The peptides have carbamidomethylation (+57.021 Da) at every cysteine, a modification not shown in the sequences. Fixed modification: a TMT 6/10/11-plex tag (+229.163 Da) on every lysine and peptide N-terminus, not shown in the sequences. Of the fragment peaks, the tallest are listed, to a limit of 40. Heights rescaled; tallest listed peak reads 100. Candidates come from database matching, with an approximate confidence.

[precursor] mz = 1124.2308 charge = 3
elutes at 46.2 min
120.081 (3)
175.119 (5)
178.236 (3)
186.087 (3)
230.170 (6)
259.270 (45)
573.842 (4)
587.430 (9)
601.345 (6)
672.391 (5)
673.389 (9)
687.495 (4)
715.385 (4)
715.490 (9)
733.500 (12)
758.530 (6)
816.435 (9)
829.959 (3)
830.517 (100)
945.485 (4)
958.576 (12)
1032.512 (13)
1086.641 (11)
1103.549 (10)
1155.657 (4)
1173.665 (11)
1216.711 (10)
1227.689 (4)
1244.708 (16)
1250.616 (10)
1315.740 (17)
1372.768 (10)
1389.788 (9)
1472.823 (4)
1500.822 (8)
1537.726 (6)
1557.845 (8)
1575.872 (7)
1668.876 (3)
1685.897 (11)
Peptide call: KQN[Deamidated]QQSAAGQGQFGTEFASETNAQQVR isolated at M+1
Estimated probability: 90%
Chemical formula: C136[13C]8H227N41[15N]2O50; Calculated monoisotopic mass: 3368.6751 Da; Backbone bonds with an ion: 21 of 26; Protein's organism: Bacillus subtilis; Precursor neutral mass: 3369.671 Da (M+1 peak)
Matched peaks:
120.081 → immonium F
175.119 → y1
186.087 → int. GQ
230.170 → cleaved tag
587.430 → b1
601.345 → y5
687.495 → a2
715.385 → y6
715.490 → b2
816.435 → y7
830.517 → b3
945.485 → y8
958.576 → b4
1032.512 → y9
1086.641 → b5
1103.549 → y10
1155.657 → b6-H2O
1173.665 → b6
1216.711 → a7
1227.689 → b7-NH3
1244.708 → b7
1250.616 → y11
1315.740 → b8
1372.768 → b9
1472.823 → a10
1500.822 → b10
1537.726 → y14
1557.845 → b11
1668.876 → b12-NH3
1685.897 → b12

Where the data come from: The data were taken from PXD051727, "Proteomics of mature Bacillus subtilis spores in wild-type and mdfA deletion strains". The sample was sourced from Bacillus subtilis PY79. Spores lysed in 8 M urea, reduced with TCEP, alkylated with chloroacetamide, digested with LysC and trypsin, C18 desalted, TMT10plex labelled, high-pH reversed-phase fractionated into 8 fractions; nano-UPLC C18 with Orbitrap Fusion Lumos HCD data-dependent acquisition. The sample: strain: PY79; material: mature spores; extract: high pH reversed-phase peptide fraction; fraction: 5. The enzyme used for digestion was trypsin.